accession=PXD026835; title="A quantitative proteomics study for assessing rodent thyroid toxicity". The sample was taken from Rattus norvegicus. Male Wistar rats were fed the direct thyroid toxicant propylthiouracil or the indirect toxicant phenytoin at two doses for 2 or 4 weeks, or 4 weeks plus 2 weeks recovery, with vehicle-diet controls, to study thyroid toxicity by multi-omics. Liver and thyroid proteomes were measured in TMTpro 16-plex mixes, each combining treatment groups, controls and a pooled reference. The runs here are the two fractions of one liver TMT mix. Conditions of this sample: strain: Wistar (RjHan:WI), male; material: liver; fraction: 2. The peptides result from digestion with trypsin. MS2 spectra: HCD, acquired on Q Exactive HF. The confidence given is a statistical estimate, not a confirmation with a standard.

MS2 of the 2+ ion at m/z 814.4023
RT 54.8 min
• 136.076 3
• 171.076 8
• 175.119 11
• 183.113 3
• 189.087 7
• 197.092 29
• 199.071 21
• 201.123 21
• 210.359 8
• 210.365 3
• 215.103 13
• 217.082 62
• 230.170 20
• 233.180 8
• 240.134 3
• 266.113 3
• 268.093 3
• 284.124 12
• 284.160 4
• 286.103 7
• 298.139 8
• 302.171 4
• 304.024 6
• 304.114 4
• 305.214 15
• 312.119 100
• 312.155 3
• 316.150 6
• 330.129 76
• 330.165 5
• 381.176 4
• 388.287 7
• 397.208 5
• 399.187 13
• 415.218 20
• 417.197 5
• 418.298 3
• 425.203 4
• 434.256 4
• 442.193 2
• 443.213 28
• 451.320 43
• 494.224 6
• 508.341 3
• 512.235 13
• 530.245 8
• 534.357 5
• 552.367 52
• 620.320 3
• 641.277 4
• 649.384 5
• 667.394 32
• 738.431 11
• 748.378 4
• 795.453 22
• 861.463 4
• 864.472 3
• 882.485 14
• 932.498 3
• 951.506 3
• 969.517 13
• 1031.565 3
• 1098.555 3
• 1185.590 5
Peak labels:
* 451.320 = y1 +K[TMTpro]
* 552.367 = y2 +T
* 667.394 = y3 +D
* 738.431 = y4 +A
* 795.453 = y5 +G
* 882.485 = y6 +S
* 969.517 = y7 +S
* 1098.555 = y8 +E
* 1185.590 = y9 +S
* 215.103 = b2 +[Acetyl]-AT
* 330.129 = b3 +D
* 443.213 = b4 +I
* 530.245 = b5 +S
* 534.357 = y2-H2O
* 649.384 = y3-H2O
* 864.472 = y6-H2O
* 951.506 = y7-H2O
* 197.092 = b2-H2O
* 312.119 = b3-H2O
* 425.203 = b4-H2O
* 512.235 = b5-H2O
* 641.277 = b6-H2O
* 415.218 = a4
* 183.113 = internal-IS-H2O
* 189.087 = internal-TD-CO
* 199.071 = internal-TD-H2O
* 201.123 = internal-IS
* 217.082 = internal-TD
* 286.103 = internal-SES-H2O
* 298.139 = internal-DIS-H2O
* 304.114 = internal-SES
* 312.155 = internal-TDI-H2O
* 316.150 = internal-DIS
* 330.165 = internal-TDI
* 417.197 = internal-TDIS
* 305.214 = tag ion
Match: [Acetyl]-ATDISESSGADTK[TMTpro] 99%
Mods: acetylation on the N-terminus and a TMTpro tag on K13
Molecular formula: C60[13C]7H111N15[15N]2O29
Share of listed intensity explained: 81%
Backbone bonds with an ion: 11 of 12
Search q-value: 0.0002
Protein: Density-regulated protein (Denr, B0BNB2)
Observed mass: 1626.790 Da
Order taken from the database: A1-T2
Probably co-isolated: [TMTpro]-EGEAGIAVM[Oxidation]K[TMTpro] [z=2] - b3 620.320, b5 748.378, b6 861.463, b7 932.498, b8 1031.565